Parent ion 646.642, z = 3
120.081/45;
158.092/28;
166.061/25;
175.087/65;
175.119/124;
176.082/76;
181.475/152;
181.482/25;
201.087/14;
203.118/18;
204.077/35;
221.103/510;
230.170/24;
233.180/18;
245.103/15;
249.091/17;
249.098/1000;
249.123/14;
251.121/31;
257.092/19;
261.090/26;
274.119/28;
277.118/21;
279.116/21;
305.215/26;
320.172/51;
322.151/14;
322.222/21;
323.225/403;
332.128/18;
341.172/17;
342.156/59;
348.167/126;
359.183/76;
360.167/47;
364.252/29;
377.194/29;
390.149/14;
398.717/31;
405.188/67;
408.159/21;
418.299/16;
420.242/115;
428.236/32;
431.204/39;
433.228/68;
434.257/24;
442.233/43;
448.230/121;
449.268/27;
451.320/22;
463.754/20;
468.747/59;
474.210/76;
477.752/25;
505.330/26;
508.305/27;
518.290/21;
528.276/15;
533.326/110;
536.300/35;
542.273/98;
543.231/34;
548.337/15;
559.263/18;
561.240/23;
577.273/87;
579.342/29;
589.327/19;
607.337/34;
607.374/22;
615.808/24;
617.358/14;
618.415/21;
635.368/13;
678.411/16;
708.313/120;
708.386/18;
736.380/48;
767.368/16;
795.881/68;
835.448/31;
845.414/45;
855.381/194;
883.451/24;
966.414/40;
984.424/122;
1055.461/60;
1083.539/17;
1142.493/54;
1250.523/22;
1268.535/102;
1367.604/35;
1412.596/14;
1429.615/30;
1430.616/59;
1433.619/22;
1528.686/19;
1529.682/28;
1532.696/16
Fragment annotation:
- 120.081: immonium F
- 158.092: y1-NH3
- 175.119: y1
- 305.215: tag ion
- 332.128: int MEA
- 359.183: y2-H2O
- 360.167: y2-NH3
- 377.194: y2
- 390.149: int EFM-H2O
- 398.717: b5++
- 408.159: int EFM
- 431.204: y3-NH3
- 433.228: b6-H2O++
- 442.233: b6++
- 448.230: y3
- 468.747: b7-H2O++
- 477.752: b7++
- 542.273: b8++
- 559.263: y4-H2O
- 577.273: y4
- 615.808: b9++
- 708.313: y5
- 855.381: y6
- 883.451: b6
- 966.414: y7-H2O
- 984.424: y7
- 1055.461: y8
- 1083.539: b8
- 1142.493: y9
- 1268.535: y11-H2O
- 1367.604: y12-H2O
Call: (tmtpro)-Q(-nh3)HVGSSAEFMEAW(ox)R
Posterior probability: 0.40
Competing matches: anything else (prob. 0.60)

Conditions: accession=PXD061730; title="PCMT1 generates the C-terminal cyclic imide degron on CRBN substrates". Species listed for the study: Homo sapiens and Mus musculus. Sample details: run type: fraction series; material: hippocampus; tmt channels: wild type and Crbn knockout mice (4 each); fraction: 10. The peptides come from proteins digested with trypsin. Tandem mass spectra were obtained on Orbitrap Eclipse by means of HCD fragmentation.